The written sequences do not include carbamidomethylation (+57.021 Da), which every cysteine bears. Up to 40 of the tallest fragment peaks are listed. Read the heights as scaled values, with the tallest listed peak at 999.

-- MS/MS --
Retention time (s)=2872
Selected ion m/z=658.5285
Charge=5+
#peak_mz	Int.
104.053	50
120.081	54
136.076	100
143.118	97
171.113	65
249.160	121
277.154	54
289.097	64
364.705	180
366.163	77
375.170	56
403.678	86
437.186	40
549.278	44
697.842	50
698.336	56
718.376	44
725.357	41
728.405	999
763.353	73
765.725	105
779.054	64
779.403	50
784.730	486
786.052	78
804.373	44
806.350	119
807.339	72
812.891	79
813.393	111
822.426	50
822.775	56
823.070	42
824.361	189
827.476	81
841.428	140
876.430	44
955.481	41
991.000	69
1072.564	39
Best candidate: LYCQTTGLGGSAVAGHASDKIEN[Deamidated]MVPVKDRI, fairly confident, 90%
Chemical formula: C140H230N40O47S2
Precursor mass error: -6.6 ppm
Explained intensity: 40%
Cleavages seen: 10 of 30
Organism: Homo sapiens
Order not fixed by the main ion series: L1-Y2, Q4-T6, G10-V13, G15-S18, D19-E22, N23-I31
Annotated peaks:
- 104.053: imm M
- 136.076: imm Y
- 249.160: a2
- 277.154: b2
- 437.186: b3
- 765.725: y22+++
- 779.403: y13++
- 784.730: y23+++
- 806.350: b7-H2O
- 807.339: b7-NH3
- 822.426: y24+++
- 824.361: b7
- 841.428: y25+++
- 955.481: y17++
- 991.000: y18++
- 1072.564: y9

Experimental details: This one is from Homo sapiens. Sample details: strain: Jurkat; extract: K-GG peptide immunoprecipitation; method: SILAC triple labelling (light/medium/heavy), basic reversed-phase fractionation; fraction: basic reversed-phase fraction 5. Ion dissociation was performed by HCD.